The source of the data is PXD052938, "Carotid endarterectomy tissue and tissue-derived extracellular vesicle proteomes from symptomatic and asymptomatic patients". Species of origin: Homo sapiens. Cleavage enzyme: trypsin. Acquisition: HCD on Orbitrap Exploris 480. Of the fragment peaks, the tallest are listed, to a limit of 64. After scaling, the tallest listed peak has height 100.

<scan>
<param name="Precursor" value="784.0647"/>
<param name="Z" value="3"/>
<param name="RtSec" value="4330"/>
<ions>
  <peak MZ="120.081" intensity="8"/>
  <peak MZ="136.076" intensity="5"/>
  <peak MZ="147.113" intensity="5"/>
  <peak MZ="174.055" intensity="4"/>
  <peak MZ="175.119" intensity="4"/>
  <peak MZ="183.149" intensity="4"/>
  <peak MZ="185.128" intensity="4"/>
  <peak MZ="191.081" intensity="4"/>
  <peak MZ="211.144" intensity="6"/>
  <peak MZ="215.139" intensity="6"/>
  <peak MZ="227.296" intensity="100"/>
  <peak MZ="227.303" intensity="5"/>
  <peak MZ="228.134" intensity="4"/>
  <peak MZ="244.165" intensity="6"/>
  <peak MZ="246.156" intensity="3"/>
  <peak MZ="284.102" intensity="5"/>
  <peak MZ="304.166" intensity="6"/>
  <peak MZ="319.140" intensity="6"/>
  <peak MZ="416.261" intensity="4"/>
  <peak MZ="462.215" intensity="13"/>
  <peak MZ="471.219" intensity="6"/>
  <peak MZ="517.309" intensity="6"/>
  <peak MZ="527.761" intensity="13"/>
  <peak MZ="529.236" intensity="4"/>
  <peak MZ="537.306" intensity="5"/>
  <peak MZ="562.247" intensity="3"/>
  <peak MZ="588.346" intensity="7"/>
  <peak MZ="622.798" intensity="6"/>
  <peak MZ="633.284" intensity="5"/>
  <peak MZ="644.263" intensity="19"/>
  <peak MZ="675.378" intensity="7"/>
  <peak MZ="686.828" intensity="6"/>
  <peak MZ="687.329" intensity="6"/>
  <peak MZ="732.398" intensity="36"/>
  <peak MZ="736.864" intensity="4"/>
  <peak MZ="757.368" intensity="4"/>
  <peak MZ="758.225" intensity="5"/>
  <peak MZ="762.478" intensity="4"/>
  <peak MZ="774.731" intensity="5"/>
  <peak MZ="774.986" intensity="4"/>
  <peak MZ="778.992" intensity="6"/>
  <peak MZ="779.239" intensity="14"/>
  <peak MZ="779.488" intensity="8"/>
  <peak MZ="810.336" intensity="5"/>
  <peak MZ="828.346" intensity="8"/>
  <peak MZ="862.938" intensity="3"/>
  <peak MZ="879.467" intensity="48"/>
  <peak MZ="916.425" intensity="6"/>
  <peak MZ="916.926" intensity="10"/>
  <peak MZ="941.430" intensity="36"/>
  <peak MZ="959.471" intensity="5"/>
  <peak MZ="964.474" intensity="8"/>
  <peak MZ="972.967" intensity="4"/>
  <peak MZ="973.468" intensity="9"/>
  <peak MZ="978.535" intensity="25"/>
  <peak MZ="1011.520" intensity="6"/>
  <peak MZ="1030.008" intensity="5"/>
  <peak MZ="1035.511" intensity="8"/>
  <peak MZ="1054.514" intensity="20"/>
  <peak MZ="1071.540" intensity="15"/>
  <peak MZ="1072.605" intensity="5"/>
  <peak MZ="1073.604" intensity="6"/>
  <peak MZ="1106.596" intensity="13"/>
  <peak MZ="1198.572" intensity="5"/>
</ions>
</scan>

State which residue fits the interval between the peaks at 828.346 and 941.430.
It works out to 113.084, which fits leucine or isoleucine (L/I) (residue mass 113.084).

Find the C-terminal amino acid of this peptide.
R (arginine).

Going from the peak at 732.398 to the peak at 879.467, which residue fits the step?
The match is phenylalanine (F): gap 147.069, residue mass 147.068.

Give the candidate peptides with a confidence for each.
{"NREEDPSLLW(+3.99)QVFGSATGLAR": "90%"}

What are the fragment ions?
- y1, 175.119
- y2, 246.156
- y4, 416.261
- y5, 517.309
- y6, 588.346
- y7, 675.378
- y8, 732.398
- y9, 879.467
- y10, 978.535
- y11, 1106.596
- b4, 529.236
- b5, 644.263
- b7, 828.346
- b8, 941.430
- b8(2+), 471.219
- b9, 1054.514
- b9(2+), 527.761
- b10(2+), 622.798
- b11(2+), 686.828
- b7-18, 810.336
- b8-18(2+), 462.215
- LA internal, 185.128
- QV internal, 228.134
- LW(+3.99) internal, 304.166
- W(+3.99)Q internal, 319.140
- Imm-F, 120.081
- b11(2+) M+1, 687.329

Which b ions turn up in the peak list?
b4, b5, b7, b8, b9, b10 and b11.

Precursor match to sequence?
Referenced to the computed m/z of 784.0644, the error is +0.4 ppm.